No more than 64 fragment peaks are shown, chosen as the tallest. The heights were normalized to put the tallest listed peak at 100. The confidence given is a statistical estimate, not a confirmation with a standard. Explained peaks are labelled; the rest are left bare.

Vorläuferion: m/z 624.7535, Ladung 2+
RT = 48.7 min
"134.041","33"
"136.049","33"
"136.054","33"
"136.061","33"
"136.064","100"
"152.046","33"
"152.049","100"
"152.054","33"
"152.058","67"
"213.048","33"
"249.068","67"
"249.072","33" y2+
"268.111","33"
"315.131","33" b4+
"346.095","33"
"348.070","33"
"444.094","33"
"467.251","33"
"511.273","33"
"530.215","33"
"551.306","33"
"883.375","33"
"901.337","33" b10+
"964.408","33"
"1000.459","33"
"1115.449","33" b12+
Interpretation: GAGEGLADDDVDD (90%)
PTMs: none | Calculated mass: 1247.4790 Da | Precursor mass error: +10.8 ppm | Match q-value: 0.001 | Residues the ladder does not order: G1-E4, G5-D10

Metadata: Sample from Chlamydomonas reinhardtii. The protease used was trypsin. Note that the instrument was TripleTOF 5600.